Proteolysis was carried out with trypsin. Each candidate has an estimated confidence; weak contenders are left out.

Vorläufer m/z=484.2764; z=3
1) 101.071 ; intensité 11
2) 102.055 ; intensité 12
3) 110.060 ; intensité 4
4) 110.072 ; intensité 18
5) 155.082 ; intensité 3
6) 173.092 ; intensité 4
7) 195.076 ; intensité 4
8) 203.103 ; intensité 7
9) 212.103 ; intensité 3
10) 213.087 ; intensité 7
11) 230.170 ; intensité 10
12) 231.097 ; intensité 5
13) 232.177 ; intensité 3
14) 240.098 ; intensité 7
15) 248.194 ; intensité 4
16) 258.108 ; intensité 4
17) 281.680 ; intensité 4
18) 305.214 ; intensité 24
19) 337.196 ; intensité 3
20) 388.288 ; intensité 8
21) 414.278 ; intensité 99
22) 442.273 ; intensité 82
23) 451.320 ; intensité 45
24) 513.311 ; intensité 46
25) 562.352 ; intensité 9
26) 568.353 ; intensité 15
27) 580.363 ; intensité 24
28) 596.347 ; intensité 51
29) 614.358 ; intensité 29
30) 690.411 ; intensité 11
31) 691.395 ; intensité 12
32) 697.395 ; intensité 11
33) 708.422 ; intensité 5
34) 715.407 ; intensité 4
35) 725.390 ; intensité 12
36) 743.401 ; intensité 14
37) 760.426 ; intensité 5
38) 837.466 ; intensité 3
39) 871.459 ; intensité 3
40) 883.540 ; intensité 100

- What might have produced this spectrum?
  1) [TMTpro]-HATEQEK[TMTpro] (confidence 0.99)

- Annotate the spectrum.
    451.320 y1
  580.363 y2
  708.422 y3
  837.466 y4
  442.273 b1
  513.311 b2
  614.358 b3
  743.401 b4
  871.459 b5
  562.352 y2-H2O
  281.680 y2-H2O^2
  690.411 y3-H2O
  691.395 y3-NH3
  596.347 b3-H2O
  725.390 b4-H2O
  414.278 a1
  715.407 a4
  155.082 internal AT-H2O
  173.092 internal AT
  203.103 internal TE-CO
  213.087 internal TE-H2O
  231.097 internal TE
  240.098 internal EQ-H2O
  258.108 internal EQ
  101.071 imm. Q
  102.055 imm. E
  110.072 imm. H
  305.214 intact tag

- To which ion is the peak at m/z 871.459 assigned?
  For m/z 871.459, the assignment is b5: the first 5 residues (HATEQ), charge 1+.

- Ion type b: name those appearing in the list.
  b1, b2, b3, b4 and b5.

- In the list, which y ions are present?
  y1, y2, y3 and y4.

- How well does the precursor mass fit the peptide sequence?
  The error is +0.1 ppm, given a calculated m/z of 484.2764.